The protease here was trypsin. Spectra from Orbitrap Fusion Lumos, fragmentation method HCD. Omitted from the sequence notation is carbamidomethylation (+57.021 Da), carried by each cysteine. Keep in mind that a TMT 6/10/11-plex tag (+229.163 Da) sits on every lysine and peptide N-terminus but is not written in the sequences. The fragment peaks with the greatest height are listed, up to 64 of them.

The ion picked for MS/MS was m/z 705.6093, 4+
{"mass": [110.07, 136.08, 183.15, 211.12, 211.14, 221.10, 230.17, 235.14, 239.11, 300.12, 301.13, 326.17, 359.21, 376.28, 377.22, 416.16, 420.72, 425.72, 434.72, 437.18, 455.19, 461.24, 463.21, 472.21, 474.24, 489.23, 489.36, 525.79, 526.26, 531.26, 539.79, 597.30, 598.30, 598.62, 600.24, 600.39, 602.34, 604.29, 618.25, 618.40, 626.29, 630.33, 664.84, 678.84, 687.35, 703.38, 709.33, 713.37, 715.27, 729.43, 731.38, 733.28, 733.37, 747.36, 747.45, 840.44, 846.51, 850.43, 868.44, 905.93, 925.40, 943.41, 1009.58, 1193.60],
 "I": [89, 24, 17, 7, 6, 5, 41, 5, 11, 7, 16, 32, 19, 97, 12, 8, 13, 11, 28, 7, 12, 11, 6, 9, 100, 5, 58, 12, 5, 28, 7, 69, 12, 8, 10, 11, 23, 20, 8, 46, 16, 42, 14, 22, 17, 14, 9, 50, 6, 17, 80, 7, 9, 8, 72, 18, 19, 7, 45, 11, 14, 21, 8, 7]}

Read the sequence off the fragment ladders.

Precursor neutral mass is 2818.408 Da (m/z 705.6093, charge state 4+).

y ladder from the C-terminus, baseline water + proton = 19.018:
y1 376.28: +357.26 = K(+229.16)
y2 489.36: +113.08 = L/I
y3 618.40: +129.04 = E
y4 747.45: +129.05 = E
y5 846.51: +99.06 = V
y6 1009.58: +163.07 = Y
Taking the last y ion from MH+ leaves 1809.84 = a gap that this step does not resolve

The b-ion series, read from the N-terminus, with a start of 1.007 (one proton):
b1 359.21: +358.20 = E with the terminal +229.16
b2 474.24: +115.03 = perhaps D
b3 531.26: +57.02 = G
b4 630.33: +99.07 = V
b5 731.38: +101.05 = T
b6 868.44: +137.06 = H
b? 1193.60: +325.16 = a gap that this step does not resolve

Across the two ladders, b 1193.60 to the complement of y 1009.58: 617.24 = a gap that this step does not resolve

What the steps support is E[115.03 Da]GVTH[325.16 Da][617.24 Da]YVEELK; they leave the rest open. Leu and Ile weigh the same, so both are written L.

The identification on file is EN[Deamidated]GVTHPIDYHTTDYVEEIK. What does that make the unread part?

115.03 Da is N[Deamidated], whose residues add up to 115.027.
325.16 Da is PID, whose residues add up to 325.164.
617.24 Da is YHTTD, whose residues add up to 617.245.
Its calculated mass is 2818.407 Da, and the precursor gives 2818.408.

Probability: 99%
Matched peaks:
474.24 → b2
376.28 → y1
110.07 → imm. H
731.38 → b5
747.45 → y4
597.30 → b9²⁺
489.36 → y2
713.37 → b5-H2O
618.40 → y3
868.44 → b6
630.33 → b4
230.17 → tag ion
326.17 → internal PID
434.72 → b6²⁺
531.26 → b3
136.08 → imm. Y
602.34 → a4
678.84 → b10²⁺
604.29 → b14³⁺
359.21 → b1
846.51 → y5
840.44 → a6
729.43 → y4-H2O
183.15 → internal PI-CO
301.13 → internal YH
626.29 → internal PIDYH
703.38 → a5
455.19 → internal HTTD
600.39 → y3-H2O
239.11 → internal TH
905.93 → b14²⁺
425.72 → b6-H2O²⁺
1009.58 → y6
747.36 → b11²⁺
416.16 → internal DYH
850.43 → b6-H2O
1193.60 → b9
211.12 → internal TH-CO
539.79 → b8²⁺
211.14 → internal PI
221.10 → internal TH-H2O
489.23 → internal PIDY